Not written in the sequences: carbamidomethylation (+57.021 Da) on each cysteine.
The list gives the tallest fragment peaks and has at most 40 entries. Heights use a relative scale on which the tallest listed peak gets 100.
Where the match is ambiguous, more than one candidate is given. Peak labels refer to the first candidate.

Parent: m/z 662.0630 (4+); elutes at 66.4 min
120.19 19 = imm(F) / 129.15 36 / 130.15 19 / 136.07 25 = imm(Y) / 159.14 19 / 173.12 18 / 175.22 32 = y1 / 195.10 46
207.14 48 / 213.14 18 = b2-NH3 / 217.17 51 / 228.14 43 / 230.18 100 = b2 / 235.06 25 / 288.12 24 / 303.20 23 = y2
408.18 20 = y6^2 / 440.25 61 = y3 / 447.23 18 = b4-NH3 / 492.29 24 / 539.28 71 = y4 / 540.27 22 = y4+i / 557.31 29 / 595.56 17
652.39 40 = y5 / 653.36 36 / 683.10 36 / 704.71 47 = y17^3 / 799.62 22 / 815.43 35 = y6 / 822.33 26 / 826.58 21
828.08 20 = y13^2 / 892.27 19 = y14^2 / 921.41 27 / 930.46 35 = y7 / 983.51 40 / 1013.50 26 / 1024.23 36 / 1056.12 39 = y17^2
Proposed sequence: TQFSAPDDEHEVVIM[Oxidation]DYLVHQR
Confidence: secure
PTMs: oxidation on M15
Precursor error: +0.0 ppm
Backbone bonds with an ion: 11 of 21
From protein: acyl-CoA oxidase (MSMEG_4474, A0R0Q9)
Residues: 308-329
Precursor neutral mass: 2644.223 Da
Stretches of unproven order: T1-Q2, F3-A5, P6-D8, H10-M15

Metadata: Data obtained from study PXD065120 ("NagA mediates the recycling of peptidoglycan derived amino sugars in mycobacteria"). Source species: Mycolicibacterium smegmatis. Proteolytic enzyme: trypsin. Acquisition instrument: Orbitrap Fusion. Fragment m/z values are accurate only to about 0.5.